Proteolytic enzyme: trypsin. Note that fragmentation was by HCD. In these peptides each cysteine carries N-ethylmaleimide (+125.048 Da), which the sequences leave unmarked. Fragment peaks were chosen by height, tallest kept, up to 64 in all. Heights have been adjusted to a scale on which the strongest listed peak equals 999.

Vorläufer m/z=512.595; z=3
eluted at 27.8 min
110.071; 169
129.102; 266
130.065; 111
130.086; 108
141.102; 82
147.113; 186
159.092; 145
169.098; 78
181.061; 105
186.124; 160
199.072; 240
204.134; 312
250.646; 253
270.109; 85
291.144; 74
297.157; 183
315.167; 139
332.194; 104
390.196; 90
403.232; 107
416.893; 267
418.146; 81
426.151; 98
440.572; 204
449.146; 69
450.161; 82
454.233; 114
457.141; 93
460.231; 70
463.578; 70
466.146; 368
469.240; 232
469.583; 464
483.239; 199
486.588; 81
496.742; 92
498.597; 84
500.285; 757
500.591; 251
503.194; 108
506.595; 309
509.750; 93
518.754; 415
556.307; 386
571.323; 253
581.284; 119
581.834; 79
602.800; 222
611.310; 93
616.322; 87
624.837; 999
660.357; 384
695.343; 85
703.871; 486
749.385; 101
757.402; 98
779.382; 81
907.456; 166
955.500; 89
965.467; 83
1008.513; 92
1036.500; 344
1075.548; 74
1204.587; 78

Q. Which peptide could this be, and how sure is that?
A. (+42.01)-SSAHRPTWAPAQGK
Match probability: 0.99

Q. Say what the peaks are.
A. y1 (147.113), y2 (204.134), y3 (332.194), y4 (403.232), y5 (500.285), y5 2+ (250.646), y6 (571.323), y7 (757.402), y9 (955.500), y10 2+ (556.307), y11 2+ (624.837), y11 3+ (416.893), y12 2+ (660.357), y12 3+ (440.572), y13 2+ (703.871), y13 3+ (469.583), b5 (581.284), b5 2+ (291.144), b7 (779.382), b7 2+ (390.196), b8 (965.467), b8 2+ (483.239), b9 (1036.500), b9 2+ (518.754), b11 (1204.587), b11 2+ (602.800), b13 2+ (695.343), y1-H2O (129.102), y1-NH3 (130.086), y2-H2O (186.124), y3-NH3 (315.167), y11-NH3 2+ (616.322), b2-H2O (199.072), b3-H2O (270.109), b9-H2O 2+ (509.750), a9 (1008.513), parent-H2O 3+ (506.595), internal AP-CO (141.102), internal AP (169.098), internal PAQ (297.157), imm(H) (110.071), imm(W) (159.092)